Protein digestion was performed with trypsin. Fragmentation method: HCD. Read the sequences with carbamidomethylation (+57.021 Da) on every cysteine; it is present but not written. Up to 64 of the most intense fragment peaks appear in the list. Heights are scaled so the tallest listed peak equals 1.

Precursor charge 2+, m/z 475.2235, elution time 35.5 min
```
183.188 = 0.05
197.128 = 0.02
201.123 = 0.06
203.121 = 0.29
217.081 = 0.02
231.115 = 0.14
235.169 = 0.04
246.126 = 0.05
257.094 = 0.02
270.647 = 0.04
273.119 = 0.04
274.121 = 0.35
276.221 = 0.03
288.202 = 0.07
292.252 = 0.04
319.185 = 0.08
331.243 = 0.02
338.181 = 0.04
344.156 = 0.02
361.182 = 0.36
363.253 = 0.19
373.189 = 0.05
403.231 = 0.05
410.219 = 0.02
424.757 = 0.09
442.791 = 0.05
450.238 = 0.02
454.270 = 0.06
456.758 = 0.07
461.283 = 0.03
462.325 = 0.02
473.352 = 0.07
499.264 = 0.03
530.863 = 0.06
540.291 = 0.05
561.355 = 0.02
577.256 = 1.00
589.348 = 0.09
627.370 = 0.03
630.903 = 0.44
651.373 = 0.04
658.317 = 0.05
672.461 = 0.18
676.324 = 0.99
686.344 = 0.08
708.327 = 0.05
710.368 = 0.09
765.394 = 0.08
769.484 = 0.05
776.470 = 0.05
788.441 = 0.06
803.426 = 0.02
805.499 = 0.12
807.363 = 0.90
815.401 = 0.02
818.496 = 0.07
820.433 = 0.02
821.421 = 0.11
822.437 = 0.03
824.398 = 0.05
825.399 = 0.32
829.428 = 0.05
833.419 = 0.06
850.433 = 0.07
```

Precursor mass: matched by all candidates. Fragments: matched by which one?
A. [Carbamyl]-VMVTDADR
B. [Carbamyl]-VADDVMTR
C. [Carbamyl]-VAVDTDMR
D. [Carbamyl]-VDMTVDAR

[Carbamyl]-VMVTDADR (A). Matched b and y ions: 6 for A, 1 for B, 1 for C and 2 for D.

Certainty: probable
Annotated peaks:
361.18	y3
577.26	y5
676.32	y6
807.36	y7
274.12	b2
373.19	b3
273.12	y2-NH3
344.16	y3-NH3
658.32	y6-H2O
246.13	a2
201.12	VT internal
203.12	MV-CO internal
217.08	TD internal
231.12	MV internal